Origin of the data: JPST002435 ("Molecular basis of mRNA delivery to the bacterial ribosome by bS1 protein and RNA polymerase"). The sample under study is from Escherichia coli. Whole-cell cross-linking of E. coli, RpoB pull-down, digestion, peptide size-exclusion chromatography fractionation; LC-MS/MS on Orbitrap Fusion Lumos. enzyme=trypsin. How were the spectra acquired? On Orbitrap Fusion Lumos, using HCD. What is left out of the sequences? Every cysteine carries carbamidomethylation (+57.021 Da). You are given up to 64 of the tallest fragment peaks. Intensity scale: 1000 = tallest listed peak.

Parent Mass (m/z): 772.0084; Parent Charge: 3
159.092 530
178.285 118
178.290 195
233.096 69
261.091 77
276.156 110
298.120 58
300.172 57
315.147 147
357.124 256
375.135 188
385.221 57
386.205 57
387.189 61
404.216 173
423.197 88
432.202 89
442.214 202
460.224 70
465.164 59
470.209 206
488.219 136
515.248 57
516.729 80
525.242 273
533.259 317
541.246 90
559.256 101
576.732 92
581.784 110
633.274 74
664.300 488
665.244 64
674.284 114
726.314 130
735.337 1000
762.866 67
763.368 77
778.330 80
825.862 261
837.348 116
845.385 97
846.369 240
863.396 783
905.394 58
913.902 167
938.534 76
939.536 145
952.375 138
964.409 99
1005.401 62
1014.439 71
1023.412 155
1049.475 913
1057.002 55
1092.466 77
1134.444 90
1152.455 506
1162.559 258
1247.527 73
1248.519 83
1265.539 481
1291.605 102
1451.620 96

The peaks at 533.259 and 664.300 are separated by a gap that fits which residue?
Taking the difference yields 131.041, in agreement with methionine (M), residue mass 131.040.

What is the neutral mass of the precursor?
Subtract 1.00728 from the m/z and multiply the result by 3: 2313.003 Da.

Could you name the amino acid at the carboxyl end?
Lysine, symbol K.

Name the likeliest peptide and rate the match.
EMNIADYDAELWQAMEQEK, probability 99%

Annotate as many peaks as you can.
159.092 -> imm W | 233.096 -> a2 | 261.091 -> b2 | 276.156 -> y2 | 300.172 -> int LW | 315.147 -> int WQ | 357.124 -> b3-H2O | 375.135 -> b3 | 386.205 -> y3-H2O | 387.189 -> y3-NH3 | 404.216 -> y3 | 423.197 -> y7-H2O++ | 432.202 -> y7++ | 460.224 -> a4 | 465.164 -> int ADYD | 470.209 -> b4-H2O | 488.219 -> b4 | 515.248 -> y4-H2O | 516.729 -> y8-NH3++ | 525.242 -> y8++ | 533.259 -> y4 | 541.246 -> b5-H2O | 559.256 -> b5 | 581.784 -> y9++ | 664.300 -> y5 | 674.284 -> b6 | 735.337 -> y6 | 837.348 -> b7 | 845.385 -> y7-H2O | 846.369 -> y7-NH3 | 863.396 -> y7 | 905.394 -> y15-NH3++ | 913.902 -> y15++ | 952.375 -> b8 | 1005.401 -> b9-H2O | 1023.412 -> b9 | 1049.475 -> y8 | 1134.444 -> b10-H2O | 1152.455 -> b10 | 1162.559 -> y9 | 1247.527 -> b11-H2O | 1248.519 -> b11-NH3 | 1265.539 -> b11 | 1291.605 -> y10 | 1451.620 -> b12